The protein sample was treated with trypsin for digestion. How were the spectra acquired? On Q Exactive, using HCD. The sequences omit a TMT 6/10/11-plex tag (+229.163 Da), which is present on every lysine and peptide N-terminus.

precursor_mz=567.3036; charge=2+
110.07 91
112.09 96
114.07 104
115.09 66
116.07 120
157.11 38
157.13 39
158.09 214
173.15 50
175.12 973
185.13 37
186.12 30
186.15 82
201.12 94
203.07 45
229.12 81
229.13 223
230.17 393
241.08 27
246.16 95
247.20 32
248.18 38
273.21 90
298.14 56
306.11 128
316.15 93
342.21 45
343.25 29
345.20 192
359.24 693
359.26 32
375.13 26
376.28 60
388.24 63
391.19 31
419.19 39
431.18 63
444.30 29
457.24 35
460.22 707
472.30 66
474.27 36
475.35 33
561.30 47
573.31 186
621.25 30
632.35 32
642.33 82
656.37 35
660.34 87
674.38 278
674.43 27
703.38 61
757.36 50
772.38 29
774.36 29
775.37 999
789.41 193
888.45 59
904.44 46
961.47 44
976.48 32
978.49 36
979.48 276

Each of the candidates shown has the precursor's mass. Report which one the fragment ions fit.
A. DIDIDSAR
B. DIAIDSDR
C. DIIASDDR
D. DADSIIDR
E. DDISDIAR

E - DDISDIAR.

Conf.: 99%
Ion assignments: 775.37 -> b(5) | 175.12 -> y(1) | 460.22 -> b(2) | 359.24 -> y(3) | 230.17 -> intact tag | 674.38 -> y(6) | 229.13 -> y(2)-NH3 | 158.09 -> y(1)-NH3 | 789.41 -> y(7) | 345.20 -> b(1) | 573.31 -> b(3) | 112.09 -> R-NH3 immonium | 246.16 -> y(2) | 201.12 -> int. IS | 316.15 -> int. DIS | 660.34 -> b(4) | 642.33 -> b(4)-H2O | 229.12 -> int. DI | 431.18 -> int. DISD | 888.45 -> b(6) | 298.14 -> int. DIS-H2O | 757.36 -> b(5)-H2O | 561.30 -> y(5) | 342.21 -> y(3)-NH3 | 203.07 -> int. SD | 157.13 -> int. IA-CO | 157.11 -> y(1)-H2O | 185.13 -> int. IA | 474.27 -> y(4) | 656.37 -> y(6)-H2O | 457.24 -> y(4)-NH3 | 632.35 -> a(4) | 772.38 -> y(7)-NH3